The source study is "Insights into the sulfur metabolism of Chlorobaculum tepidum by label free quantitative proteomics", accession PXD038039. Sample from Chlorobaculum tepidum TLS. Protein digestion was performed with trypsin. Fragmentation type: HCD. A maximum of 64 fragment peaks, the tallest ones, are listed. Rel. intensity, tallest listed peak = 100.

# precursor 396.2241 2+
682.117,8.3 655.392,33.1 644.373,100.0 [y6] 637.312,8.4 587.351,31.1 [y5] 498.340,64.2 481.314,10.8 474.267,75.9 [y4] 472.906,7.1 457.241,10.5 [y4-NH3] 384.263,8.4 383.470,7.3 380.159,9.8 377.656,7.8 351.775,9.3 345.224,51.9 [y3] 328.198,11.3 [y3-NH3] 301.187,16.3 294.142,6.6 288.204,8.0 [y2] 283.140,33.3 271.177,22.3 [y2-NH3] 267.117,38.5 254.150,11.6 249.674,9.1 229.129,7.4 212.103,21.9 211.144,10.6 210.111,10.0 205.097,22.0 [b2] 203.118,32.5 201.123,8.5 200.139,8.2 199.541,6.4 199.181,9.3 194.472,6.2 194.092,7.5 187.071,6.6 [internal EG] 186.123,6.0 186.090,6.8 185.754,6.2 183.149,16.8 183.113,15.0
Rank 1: FGIEGLR [0.99]
Elemental formula: C36H58N10O10; Bonds covered: 5 of 6; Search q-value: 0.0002